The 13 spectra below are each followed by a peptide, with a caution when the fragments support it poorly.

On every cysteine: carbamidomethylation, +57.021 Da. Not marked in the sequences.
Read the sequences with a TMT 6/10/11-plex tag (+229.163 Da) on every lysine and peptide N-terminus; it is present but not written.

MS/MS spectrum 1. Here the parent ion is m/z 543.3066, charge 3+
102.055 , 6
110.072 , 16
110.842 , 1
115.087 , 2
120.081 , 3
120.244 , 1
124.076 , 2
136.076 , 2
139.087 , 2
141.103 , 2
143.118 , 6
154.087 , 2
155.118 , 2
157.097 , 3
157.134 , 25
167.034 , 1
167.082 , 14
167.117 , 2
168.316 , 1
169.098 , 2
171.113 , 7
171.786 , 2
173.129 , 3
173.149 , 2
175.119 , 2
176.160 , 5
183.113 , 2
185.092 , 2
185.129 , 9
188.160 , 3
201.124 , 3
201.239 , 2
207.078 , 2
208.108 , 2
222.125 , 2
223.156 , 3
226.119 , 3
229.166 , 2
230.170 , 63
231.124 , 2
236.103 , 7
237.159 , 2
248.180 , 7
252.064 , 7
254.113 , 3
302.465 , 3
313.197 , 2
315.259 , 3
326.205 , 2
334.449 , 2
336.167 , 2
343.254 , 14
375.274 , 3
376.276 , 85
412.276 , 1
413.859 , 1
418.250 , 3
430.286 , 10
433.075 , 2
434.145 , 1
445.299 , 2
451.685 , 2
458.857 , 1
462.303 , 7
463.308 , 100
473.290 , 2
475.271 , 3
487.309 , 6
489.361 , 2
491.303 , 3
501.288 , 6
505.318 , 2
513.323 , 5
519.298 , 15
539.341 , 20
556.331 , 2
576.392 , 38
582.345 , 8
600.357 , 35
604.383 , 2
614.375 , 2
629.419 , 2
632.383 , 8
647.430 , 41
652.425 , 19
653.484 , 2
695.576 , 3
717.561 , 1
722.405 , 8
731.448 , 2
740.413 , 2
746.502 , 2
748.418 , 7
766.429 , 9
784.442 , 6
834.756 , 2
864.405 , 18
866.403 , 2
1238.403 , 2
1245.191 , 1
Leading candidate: ISTS[Phospho]PSVALSK
Confidence: probable, 85%
Lower-ranked matches: IST[Phospho]SPSVALSK, unlikely, 15%
Localization is not certain.
Elemental formula: C63[13C]8H125N14[15N]2O24P; Observed mass: 1626.898 Da
Peak annotations, taking the likeliest candidate: 463.308 y2, 376.276 y1, 230.170 whole tag, 647.430 y4, 576.392 y3, 600.357 b4-H3PO4, 157.134 int(AL-CO), 864.405 b6-H2O, 167.082 int(PS-H2O), 343.254 b1, 430.286 b2, 185.129 int(AL), 171.113 int(VA), 143.118 int(VA-CO), 784.442 b6-H3PO4, 513.323 b3-H2O, 315.259 a1, 157.097 int(PS-CO), 223.156 y2-H2O++, 201.124 int(LS), 173.129 int(LS-CO), 445.299 y2-H2O, 629.419 y4-H2O, 185.092 int(PS), 183.113 int(LS-H2O), 746.502 y5, 412.276 b2-H2O

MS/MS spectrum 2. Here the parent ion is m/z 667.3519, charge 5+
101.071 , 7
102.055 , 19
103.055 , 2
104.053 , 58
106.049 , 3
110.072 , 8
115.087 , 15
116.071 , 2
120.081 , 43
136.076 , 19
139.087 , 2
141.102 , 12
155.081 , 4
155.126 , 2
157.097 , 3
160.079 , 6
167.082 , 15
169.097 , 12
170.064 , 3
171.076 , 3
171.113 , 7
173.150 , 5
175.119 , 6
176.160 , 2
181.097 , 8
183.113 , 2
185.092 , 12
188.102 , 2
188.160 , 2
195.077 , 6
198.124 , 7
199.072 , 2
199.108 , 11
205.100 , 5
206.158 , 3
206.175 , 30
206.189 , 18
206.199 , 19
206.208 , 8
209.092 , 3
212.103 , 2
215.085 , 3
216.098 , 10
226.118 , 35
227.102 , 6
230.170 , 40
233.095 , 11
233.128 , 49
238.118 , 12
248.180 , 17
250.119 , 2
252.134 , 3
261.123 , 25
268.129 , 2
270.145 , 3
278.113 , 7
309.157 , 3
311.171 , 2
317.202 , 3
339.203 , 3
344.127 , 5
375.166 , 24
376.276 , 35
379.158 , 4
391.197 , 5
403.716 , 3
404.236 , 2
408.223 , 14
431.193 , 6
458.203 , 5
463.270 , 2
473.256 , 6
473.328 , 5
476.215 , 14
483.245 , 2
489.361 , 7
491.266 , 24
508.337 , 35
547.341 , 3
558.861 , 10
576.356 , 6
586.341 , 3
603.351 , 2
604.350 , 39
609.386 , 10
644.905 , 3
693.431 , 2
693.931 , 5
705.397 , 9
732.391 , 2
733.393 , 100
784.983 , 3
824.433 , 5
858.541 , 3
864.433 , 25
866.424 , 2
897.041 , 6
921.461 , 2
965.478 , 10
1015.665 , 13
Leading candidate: no reliable match
Observed mass: 3331.723 Da

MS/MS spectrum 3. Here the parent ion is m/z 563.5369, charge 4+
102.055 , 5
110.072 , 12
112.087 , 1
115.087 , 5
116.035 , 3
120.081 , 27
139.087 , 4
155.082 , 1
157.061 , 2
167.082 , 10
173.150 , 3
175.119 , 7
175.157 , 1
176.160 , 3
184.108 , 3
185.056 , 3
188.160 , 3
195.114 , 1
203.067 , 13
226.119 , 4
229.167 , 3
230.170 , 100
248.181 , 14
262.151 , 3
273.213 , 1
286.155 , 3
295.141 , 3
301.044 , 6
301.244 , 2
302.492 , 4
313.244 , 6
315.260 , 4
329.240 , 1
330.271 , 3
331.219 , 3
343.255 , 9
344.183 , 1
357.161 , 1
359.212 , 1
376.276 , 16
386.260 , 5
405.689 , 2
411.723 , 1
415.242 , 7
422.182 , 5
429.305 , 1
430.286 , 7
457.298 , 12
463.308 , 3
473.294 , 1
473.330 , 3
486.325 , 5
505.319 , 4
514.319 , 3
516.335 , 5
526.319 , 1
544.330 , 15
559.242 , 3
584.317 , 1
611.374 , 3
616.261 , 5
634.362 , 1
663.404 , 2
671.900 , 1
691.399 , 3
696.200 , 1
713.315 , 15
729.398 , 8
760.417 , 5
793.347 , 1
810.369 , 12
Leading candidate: no reliable match
Observed mass: 2250.118 Da

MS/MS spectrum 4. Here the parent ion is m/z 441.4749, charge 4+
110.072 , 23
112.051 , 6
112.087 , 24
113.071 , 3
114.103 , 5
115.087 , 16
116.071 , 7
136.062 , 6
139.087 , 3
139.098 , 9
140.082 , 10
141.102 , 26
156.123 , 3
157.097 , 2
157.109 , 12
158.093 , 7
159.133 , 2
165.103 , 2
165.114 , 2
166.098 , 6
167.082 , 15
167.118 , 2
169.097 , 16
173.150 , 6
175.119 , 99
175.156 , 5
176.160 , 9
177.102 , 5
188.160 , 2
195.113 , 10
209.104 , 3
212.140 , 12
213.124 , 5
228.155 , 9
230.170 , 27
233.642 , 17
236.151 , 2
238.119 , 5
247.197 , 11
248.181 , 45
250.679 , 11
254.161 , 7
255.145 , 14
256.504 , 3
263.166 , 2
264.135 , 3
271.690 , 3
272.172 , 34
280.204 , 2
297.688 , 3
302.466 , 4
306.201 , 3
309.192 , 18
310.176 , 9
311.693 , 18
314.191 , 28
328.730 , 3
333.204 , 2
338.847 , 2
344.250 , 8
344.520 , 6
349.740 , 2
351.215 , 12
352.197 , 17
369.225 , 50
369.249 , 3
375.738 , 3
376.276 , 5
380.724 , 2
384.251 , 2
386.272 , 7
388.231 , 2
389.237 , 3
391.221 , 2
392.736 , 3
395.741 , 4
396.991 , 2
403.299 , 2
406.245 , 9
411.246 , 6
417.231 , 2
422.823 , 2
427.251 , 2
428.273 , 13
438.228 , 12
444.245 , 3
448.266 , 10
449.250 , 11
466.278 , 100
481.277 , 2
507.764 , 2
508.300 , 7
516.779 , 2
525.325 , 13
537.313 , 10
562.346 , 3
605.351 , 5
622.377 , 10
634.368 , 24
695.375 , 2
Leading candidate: RRRS[Phospho]PS[Phospho]PAPPPR
Confidence: confident, 99%
Elemental formula: C66[13C]4H122N25[15N]O23P2; Observed mass: 1761.870 Da
Peak annotations: 466.278 y4, 175.119 y1, 369.225 y3, 272.172 y2, 230.170 whole tag, 112.087 imm. R-NH3, 634.368 y6, 352.197 y3-NH3, 233.642 y4++, 255.145 y2-NH3, 157.109 y1-H2O, 351.215 y3-H2O, 449.250 y4-NH3, 537.313 y5, 448.266 y4-H2O, 254.161 y2-H2O, 158.093 y1-NH3, 386.272 b1, 271.690 b2++, 384.251 b4-H3PO4++, 349.740 b3++

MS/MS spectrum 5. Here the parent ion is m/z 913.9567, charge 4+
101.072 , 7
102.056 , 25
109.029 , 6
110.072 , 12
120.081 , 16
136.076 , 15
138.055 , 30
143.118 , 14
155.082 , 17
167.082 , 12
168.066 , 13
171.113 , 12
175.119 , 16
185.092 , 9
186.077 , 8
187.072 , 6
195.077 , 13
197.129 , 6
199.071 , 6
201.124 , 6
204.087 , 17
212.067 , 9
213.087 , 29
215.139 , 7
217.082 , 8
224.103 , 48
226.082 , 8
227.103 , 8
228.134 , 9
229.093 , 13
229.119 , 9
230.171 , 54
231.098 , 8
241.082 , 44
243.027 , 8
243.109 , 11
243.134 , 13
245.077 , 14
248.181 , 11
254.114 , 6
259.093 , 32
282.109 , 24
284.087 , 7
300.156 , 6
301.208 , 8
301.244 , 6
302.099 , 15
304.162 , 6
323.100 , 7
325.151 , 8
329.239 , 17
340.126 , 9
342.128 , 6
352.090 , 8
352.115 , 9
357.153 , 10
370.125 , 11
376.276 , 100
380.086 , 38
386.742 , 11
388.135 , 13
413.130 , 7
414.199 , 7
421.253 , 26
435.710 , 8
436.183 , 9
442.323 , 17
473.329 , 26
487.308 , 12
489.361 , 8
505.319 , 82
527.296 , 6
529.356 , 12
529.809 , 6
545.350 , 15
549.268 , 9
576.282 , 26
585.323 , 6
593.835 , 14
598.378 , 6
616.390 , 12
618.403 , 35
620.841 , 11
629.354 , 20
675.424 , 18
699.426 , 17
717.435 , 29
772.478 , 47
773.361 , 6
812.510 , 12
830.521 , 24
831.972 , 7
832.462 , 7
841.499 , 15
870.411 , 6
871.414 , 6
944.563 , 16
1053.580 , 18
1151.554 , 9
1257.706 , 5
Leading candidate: VLSSTINNQAVETDEGIEEEIPDS[Phospho]PGIEK at M+1
Confidence: confident, 99%
Elemental formula: C147[13C]8H254N35[15N]2O61P; Observed mass: 3651.798 Da (M+1 peak)
Peak annotations: 376.276 y1, 505.319 y2, 230.171 whole tag, 772.478 y5, 380.086 int(PDS[Phospho]), 618.403 y3, 717.435 b5, 576.282 y8++, 421.253 y6-H3PO4++, 102.056 imm. E, 830.521 b6, 1053.580 y8-H3PO4, 675.424 y4, 329.239 b1, 442.323 b2, 699.426 b5-H2O, 944.563 b7, 841.499 y6-H3PO4, 302.099 int(DEG), 388.135 int(EEE), 487.308 y2-H2O, 529.356 b3, 616.390 b4, 812.510 b6-H2O, 370.125 int(EEE-H2O), 386.742 y5++, 357.153 int(NNQ), 1151.554 y8, 284.087 int(DEG-H2O), 101.072 imm. Q, 598.378 b4-H2O, 301.244 a1, 300.156 int(AVE), 527.296 y8-H3PO4++, 1257.706 b10

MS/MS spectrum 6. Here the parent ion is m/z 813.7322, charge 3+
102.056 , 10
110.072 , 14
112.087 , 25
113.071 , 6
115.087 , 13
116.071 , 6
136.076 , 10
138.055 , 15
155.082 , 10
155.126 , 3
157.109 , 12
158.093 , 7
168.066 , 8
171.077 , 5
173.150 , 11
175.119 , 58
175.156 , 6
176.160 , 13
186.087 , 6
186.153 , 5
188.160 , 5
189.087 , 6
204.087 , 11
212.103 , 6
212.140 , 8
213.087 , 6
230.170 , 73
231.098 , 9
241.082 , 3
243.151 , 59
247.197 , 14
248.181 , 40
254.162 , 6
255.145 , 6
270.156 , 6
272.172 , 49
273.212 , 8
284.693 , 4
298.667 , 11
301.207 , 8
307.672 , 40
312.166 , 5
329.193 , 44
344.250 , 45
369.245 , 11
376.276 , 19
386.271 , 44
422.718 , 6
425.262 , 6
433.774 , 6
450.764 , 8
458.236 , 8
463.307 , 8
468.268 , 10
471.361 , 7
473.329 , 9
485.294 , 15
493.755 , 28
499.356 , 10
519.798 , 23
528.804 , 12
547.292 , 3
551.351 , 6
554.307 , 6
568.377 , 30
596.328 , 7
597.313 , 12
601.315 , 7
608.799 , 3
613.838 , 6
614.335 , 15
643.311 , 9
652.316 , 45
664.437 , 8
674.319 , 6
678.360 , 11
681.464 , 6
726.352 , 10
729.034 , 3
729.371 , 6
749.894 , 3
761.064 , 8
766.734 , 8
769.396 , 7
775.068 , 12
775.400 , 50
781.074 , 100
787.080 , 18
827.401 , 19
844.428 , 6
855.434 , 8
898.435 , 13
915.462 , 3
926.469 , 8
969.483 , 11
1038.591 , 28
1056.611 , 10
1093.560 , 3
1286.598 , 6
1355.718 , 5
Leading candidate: RLS[Phospho]LGQGDSTEAATEERGPR
Confidence: confident, 99%
Elemental formula: C93[13C]4H165N31[15N]O39P; Observed mass: 2438.175 Da
Peak annotations: 781.074 prec-H3PO4+++, 230.170 whole tag, 243.151 y4++, 175.119 y1, 272.172 y2, 652.316 y12++, 386.271 b1, 329.193 y3, 307.672 y5++, 568.377 b3-H3PO4, 1038.591 b8-H3PO4, 493.755 y9++, 112.087 imm. R-NH3, 519.798 b8-H3PO4++, 827.401 y7-NH3, 485.294 y4, 614.335 y5, 898.435 y8-NH3, 157.109 y1-H2O, 597.313 y5-NH3, 969.483 y9-NH3, 678.360 b11-H3PO4++, 298.667 y5-H2O++, 155.082 int(GP), 468.268 y4-NH3, 102.056 imm. E, 726.352 y6-NH3, 499.356 b2, 231.098 int(TE), 643.311 y12-H2O++, 458.236 y8++, 158.093 y1-NH3, 471.361 a2, 596.328 y5-H2O, 681.464 b4-H3PO4, 186.087 int(GQ), 1286.598 y12-NH3, 254.162 y2-H2O, 433.774 b6-H3PO4++, 613.838 b10-H3PO4++, 844.428 y7, 255.145 y2-NH3, 189.087 int(ST), 213.087 int(TE-H2O), 422.718 y7++, 171.077 int(ST-H2O), 1355.718 b11-H3PO4, 312.166 y3-NH3, 284.693 b3-H3PO4++, 915.462 y8, 608.799 y11++

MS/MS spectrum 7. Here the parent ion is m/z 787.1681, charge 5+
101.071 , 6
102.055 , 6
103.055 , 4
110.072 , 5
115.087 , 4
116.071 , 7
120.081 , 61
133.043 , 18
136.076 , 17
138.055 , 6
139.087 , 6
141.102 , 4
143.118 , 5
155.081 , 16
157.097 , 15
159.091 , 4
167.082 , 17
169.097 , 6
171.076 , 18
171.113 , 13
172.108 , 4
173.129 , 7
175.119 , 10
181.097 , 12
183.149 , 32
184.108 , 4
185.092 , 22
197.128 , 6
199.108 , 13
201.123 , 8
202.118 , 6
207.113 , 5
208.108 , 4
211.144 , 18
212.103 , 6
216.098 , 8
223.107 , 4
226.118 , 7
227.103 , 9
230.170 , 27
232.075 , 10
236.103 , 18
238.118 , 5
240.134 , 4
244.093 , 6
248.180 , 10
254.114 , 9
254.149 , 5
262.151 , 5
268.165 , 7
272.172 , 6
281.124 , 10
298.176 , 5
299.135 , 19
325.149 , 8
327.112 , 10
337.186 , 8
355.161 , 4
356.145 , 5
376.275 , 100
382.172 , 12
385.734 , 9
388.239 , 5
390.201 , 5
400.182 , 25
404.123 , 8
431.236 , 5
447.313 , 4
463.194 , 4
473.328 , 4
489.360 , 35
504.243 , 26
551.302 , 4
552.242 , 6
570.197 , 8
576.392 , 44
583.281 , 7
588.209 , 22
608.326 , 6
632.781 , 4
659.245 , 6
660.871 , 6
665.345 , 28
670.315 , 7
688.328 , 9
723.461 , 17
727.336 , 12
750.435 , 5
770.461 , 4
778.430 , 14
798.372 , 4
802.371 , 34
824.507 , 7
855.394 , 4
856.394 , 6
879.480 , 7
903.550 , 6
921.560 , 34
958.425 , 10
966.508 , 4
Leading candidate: unknown
Observed mass: 3930.804 Da

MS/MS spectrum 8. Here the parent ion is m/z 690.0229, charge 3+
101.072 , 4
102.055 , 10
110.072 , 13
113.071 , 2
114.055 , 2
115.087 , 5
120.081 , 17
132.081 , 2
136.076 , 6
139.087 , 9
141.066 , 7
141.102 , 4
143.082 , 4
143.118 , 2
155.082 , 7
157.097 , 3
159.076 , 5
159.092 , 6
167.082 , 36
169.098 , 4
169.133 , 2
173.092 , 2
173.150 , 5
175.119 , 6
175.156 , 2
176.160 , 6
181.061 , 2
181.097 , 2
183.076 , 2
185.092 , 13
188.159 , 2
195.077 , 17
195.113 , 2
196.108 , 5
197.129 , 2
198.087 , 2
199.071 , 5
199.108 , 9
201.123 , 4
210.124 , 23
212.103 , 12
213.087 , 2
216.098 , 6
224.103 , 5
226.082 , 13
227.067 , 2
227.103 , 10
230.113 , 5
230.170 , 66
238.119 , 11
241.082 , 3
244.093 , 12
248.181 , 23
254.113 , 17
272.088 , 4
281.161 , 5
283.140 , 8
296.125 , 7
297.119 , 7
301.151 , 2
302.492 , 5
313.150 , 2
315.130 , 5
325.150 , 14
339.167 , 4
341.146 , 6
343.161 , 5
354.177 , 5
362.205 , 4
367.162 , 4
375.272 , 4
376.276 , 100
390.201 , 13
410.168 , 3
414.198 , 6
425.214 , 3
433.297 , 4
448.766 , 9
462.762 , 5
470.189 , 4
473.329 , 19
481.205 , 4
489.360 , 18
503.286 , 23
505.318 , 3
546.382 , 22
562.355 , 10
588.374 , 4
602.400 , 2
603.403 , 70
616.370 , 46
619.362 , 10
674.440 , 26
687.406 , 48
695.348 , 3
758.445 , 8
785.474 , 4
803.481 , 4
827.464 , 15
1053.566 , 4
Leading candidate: CLLAAS[Phospho]PENEAGGLK
Confidence: confident, 99%
Elemental formula: C80[13C]8H149N20[15N]2O30PS; Observed mass: 2067.047 Da
Peak annotations: 376.276 y1, 603.403 y4, 230.170 whole tag, 687.406 b4, 616.370 b3, 674.440 y5, 503.286 b2, 546.382 y3, 489.360 y2, 827.464 b6-H3PO4, 390.201 b1, 102.055 imm. E, 758.445 b5, 297.119 int(NEA-H2O), 341.146 int(PEN), 315.130 int(NEA), 588.374 a3, 785.474 y6-H2O, 1053.566 b8-H3PO4, 803.481 y6, 362.205 a1, 470.189 int(PENE)

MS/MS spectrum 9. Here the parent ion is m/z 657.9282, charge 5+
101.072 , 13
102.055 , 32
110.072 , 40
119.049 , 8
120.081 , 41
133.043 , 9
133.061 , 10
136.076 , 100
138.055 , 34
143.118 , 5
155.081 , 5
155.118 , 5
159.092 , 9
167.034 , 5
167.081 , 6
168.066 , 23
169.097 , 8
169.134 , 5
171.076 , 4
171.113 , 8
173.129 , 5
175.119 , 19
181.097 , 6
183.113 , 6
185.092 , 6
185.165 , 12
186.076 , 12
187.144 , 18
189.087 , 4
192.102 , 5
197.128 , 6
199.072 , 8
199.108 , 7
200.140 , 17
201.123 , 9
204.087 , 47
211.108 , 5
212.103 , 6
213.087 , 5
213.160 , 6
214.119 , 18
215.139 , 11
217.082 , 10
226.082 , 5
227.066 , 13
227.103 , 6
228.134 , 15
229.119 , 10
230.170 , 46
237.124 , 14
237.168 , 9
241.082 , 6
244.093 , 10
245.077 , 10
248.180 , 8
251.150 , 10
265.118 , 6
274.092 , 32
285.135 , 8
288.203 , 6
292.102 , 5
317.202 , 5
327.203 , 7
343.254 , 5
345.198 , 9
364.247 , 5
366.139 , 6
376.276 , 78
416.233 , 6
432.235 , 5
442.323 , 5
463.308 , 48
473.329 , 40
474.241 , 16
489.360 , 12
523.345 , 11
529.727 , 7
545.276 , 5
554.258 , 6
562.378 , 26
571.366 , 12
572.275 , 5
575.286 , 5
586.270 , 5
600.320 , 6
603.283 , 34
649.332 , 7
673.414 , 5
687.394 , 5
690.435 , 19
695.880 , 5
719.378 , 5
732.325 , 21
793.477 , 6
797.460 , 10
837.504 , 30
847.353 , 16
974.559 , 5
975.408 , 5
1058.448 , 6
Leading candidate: DEEEDQTLVNLDTYTSDLHFQVSK at M+1
Confidence: possible, 60%
Lower-ranked matches: DEEEDQTLVN[Deamidated]LDTYTSDLHFQVSK, possible, 40%
The 1 Da shift has two readings: isotope or deamidation.
Observed mass: 3284.605 Da (M+1 peak)
Peak annotations, taking the likeliest candidate: 136.076 imm. Y, 376.276 y1, 463.308 y2, 230.170 whole tag, 120.081 imm. F, 110.072 imm. H, 603.283 b3, 102.055 imm. E, 837.504 y5, 562.378 y3, 732.325 b4, 690.435 y4, 847.353 b5, 474.241 b2, 101.072 imm. Q, 345.198 b1, 327.203 int(LVN), 1058.448 b7-H2O, 575.286 a3, 317.202 a1, 695.880 y10++, 974.559 y6, 673.414 y4-NH3, 975.408 b6

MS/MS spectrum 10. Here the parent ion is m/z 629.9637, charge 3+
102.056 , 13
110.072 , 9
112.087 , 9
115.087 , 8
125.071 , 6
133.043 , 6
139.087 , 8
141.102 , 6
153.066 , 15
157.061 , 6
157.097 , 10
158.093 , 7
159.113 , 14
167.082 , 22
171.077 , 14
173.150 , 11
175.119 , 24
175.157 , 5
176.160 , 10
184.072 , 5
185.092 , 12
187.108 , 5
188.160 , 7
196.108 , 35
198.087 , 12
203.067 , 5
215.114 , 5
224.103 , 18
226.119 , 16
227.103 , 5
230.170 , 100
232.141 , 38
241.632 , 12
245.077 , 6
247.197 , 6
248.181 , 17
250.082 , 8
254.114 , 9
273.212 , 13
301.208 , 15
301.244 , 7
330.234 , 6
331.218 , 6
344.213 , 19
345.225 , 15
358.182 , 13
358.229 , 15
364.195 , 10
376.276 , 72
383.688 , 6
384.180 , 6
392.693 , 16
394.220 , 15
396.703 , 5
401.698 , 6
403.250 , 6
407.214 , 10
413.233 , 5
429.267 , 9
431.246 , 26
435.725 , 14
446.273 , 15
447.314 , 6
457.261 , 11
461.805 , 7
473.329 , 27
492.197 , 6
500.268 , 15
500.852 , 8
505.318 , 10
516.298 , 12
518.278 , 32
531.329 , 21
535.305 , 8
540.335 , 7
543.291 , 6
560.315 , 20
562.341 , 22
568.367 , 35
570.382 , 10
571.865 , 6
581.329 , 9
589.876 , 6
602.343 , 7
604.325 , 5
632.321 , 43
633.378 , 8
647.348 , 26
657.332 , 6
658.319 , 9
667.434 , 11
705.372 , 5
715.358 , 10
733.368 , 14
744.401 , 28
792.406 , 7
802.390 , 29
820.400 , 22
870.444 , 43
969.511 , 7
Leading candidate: no peptide assigned
Observed mass: 1886.869 Da

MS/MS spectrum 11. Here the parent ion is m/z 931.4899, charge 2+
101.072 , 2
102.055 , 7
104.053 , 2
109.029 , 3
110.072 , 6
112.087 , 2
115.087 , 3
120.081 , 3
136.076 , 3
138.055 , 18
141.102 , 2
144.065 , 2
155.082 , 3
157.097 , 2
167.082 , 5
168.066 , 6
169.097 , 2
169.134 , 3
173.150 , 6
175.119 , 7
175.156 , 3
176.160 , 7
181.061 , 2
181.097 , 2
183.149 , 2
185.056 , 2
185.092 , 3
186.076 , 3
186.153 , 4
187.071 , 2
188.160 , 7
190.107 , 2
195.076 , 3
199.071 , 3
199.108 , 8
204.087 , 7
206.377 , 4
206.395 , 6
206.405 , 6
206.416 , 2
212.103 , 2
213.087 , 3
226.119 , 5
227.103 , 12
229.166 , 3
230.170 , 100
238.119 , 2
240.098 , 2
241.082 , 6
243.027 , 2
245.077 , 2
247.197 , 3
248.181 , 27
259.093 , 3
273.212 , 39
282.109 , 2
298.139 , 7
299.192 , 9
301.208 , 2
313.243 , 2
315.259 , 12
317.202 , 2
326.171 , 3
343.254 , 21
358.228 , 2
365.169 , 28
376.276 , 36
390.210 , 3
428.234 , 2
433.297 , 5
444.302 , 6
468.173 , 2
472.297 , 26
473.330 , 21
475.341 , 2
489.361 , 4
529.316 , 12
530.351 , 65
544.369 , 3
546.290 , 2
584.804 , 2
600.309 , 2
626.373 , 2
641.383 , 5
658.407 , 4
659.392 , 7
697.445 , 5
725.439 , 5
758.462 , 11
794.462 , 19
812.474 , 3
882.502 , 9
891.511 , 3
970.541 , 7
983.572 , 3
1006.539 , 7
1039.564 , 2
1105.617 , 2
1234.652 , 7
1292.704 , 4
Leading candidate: LEGPVS[Phospho]PDVEPGK
Confidence: confident, 99%
Elemental formula: C74[13C]8H135N16[15N]2O28P; Observed mass: 1860.965 Da
Peak annotations: 230.170 whole tag, 530.351 y3, 376.276 y1, 472.297 b2, 343.254 b1, 794.462 b6-H3PO4, 315.259 a1, 529.316 b3, 758.462 y5, 882.502 prec-H3PO4++, 970.541 y7, 1234.652 b10-H3PO4, 659.392 y4, 1006.539 b8-H3PO4, 102.055 imm. E, 444.302 a2, 697.445 a5, 641.383 y4-H2O, 725.439 b5, 433.297 y2, 1292.704 y11-H3PO4, 891.511 b7-H3PO4, 326.171 int(VEP), 1105.617 b9-H3PO4, 626.373 b4, 1039.564 y8-H3PO4

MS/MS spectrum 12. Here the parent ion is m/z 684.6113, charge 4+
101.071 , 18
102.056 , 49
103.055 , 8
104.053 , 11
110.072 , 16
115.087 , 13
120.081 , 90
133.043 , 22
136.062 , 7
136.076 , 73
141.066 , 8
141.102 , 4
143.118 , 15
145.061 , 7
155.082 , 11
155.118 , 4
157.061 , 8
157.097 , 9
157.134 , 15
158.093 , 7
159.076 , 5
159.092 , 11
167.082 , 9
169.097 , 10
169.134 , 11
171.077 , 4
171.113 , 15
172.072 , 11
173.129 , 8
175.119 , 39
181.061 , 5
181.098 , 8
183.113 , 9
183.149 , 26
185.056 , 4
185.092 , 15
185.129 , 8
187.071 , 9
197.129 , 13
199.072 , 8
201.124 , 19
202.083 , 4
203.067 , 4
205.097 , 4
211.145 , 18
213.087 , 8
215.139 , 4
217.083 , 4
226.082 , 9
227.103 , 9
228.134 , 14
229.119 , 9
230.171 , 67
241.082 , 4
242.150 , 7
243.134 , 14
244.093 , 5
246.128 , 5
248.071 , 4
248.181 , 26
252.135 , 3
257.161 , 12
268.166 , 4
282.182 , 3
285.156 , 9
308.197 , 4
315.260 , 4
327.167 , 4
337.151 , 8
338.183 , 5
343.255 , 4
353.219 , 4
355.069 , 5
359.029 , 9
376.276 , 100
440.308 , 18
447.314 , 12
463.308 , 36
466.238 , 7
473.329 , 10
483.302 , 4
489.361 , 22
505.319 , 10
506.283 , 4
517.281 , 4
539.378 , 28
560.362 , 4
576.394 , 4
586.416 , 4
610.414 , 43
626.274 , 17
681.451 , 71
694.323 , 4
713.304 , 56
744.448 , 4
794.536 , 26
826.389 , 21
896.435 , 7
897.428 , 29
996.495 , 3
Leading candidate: PIVAAINGSCLGGGLEVAISCQYR at M+1
Confidence: confident, 98%
Elemental formula: C115[13C]4H197N32[15N]O36S2; Observed mass: 2734.416 Da (M+1 peak)
Peak annotations: 136.076 imm. Y, 681.451 b5, 230.171 whole tag, 713.304 y5, 102.056 imm. E, 610.414 b4, 175.119 y1, 897.428 y7, 539.378 b3, 794.536 b6, 133.043 imm. C(cam), 826.389 y6, 101.071 imm. Q, 440.308 b2, 626.274 y4, 228.134 int(LGG), 172.072 int(GGG), 285.156 int(ING), 158.093 y1-NH3, 242.150 int(VAA), 466.238 y3, 338.183 y2, 996.495 y8

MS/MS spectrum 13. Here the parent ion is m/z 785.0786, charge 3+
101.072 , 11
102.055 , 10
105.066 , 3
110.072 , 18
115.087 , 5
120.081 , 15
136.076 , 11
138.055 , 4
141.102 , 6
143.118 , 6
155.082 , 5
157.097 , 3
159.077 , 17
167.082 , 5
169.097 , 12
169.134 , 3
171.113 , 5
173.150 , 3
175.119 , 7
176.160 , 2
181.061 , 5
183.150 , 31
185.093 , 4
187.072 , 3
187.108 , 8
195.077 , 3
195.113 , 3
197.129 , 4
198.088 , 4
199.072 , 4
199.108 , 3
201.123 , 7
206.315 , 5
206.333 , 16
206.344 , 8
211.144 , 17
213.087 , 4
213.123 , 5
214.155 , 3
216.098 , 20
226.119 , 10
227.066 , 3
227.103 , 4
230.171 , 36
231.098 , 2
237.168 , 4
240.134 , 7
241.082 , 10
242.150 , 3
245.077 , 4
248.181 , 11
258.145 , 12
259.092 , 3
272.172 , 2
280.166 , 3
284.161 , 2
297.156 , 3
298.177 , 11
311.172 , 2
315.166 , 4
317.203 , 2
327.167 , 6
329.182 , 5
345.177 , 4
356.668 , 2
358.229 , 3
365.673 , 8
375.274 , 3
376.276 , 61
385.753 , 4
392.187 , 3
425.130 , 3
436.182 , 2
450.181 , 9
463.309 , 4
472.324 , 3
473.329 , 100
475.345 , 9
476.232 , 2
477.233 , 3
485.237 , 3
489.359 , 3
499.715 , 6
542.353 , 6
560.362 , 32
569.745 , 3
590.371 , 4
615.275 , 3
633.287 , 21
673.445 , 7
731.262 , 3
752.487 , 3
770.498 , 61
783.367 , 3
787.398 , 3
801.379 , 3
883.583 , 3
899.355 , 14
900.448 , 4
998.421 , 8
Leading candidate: SCSS[Phospho]PAVSAVSQLPLSPK
Confidence: likely, 70%
Lower-ranked matches: SCS[Phospho]SPAVSAVSQLPLSPK, unlikely, 30%
Localization is not certain.
Observed mass: 2352.214 Da
Peak annotations, taking the likeliest candidate: 473.329 y2, 770.498 y5, 376.276 y1, 230.171 whole tag, 560.362 y3, 633.287 b4-H3PO4, 899.355 b6, 258.145 int(AVS), 298.177 int(PLS), 101.072 imm. Q, 998.421 b7, 673.445 y4, 240.134 int(AVS-H2O), 542.353 y3-H2O, 329.182 int(SQL), 590.371 y9-H2O++, 315.166 int(VSQ), 385.753 y5++, 345.177 int(SAVS), 900.448 b7-H3PO4, 237.168 y2++, 801.379 b6-H3PO4, 280.166 int(PLS-H2O), 752.487 y5-H2O, 731.262 b4, 883.583 y6, 297.156 int(VSQ-H2O), 477.233 b2, 311.172 int(SQL-H2O), 272.172 y3-NH3++, 317.203 b1

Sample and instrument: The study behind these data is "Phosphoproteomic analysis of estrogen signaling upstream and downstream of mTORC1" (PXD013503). Sampled organism(s): Homo sapiens. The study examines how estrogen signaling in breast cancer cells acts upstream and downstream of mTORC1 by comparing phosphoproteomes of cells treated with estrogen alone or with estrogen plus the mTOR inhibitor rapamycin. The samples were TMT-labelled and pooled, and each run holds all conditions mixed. Analysis was carried out on Q Exactive.